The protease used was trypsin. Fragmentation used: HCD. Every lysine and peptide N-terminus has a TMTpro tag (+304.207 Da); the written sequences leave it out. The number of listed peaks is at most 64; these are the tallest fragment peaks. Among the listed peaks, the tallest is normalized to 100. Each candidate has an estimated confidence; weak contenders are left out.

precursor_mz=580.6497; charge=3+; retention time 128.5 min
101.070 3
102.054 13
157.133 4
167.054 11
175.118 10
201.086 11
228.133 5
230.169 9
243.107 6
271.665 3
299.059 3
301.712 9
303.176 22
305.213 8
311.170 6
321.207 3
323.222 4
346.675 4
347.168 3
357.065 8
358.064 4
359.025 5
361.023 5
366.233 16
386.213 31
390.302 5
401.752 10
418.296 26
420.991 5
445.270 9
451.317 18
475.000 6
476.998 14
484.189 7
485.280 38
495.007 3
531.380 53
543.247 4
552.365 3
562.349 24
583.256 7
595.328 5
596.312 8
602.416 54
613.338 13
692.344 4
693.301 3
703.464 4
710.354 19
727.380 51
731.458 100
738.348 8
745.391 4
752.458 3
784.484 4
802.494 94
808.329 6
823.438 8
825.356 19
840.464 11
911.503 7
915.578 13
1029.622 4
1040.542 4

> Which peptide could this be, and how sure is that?
LLAEALNQVT(ph)QR
ID confidence: 0.99

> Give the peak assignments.
101.070 Q immonium, 102.054 E immonium, 175.118 y1, 201.086 internal AE, 228.133 internal LN, 243.107 internal NQ, 303.176 y2, 305.213 tag ion, 386.213 y3-H3PO4, 390.302 a1, 418.296 b1, 484.189 y3, 485.280 y4-H3PO4, 531.380 b2, 583.256 y4, 602.416 b3, 613.338 y5-H3PO4, 693.301 y5-H2O, 703.464 a4, 727.380 y6-H3PO4, 731.458 b4, 784.484 b5-H2O, 802.494 b5, 808.329 y6-NH3, 825.356 y6, 840.464 y7-H3PO4, 911.503 y8-H3PO4, 915.578 b6, 1029.622 b7, 1040.542 y9-H3PO4

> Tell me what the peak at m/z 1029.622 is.
m/z 1029.622 is assigned as b7, that is, the first 7 residues (LLAEALN), charge 1+.

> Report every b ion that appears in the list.
b1, b2, b3, b4, b5, b6 and b7.

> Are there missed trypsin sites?
Zero.